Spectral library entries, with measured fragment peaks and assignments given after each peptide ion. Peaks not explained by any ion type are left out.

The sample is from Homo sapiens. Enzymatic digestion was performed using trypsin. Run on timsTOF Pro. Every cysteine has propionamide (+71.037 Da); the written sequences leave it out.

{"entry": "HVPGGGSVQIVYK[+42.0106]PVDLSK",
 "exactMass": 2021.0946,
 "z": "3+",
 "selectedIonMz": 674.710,
 "Mz": [237.137, 334.175, 346.185, 401.200, 425.241, 433.248, 455.228, 462.259, 466.755, 496.281, 505.254, 545.812, 574.275, 592.286, 658.376, 691.353, 819.411, 828.485, 893.499, 932.500, 991.543, 1031.554, 1090.614],
 "intensity": [6.2, 6.5, 7.6, 7.1, 5.8, 6.2, 6.5, 5.5, 11.2, 7.0, 7.1, 13.0, 17.4, 33.5, 100.0, 7.3, 46.2, 24.2, 9.8, 31.5, 65.7, 10.0, 20.0],
 "annotation": ["b2", "internal-YK[+42.0106]", "b8(2+)", "b9-H2O(2+)", "internal-PVDL", "internal-VYK[+42.0106]", "internal-PGGGSV", "y4", "b10(2+)", "y8(2+)", "b6", "y9(2+)", "b7-H2O", "b7", "y6", "b8", "b9", "y7", "y17(2+)", "b10", "y8", "b11", "y9"]}
Assignment confidence: 0.90

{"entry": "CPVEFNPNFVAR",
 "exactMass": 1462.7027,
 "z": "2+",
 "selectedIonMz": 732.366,
 "Mz": [371.178, 500.214, 619.286, 645.339, 647.286, 703.386, 723.351, 723.842, 817.430, 964.505, 1093.546, 1192.611],
 "intensity": [17.6, 45.3, 19.1, 100.0, 21.3, 56.7, 17.6, 22.0, 52.4, 96.5, 82.1, 22.0],
 "annotation": ["b3", "b4", "a5", "y11(2+)", "b5", "y6", "precursor-H2O(2+)", "precursor-NH3(2+)", "y7", "y8", "y9", "y10"]}
Assignment confidence: 0.99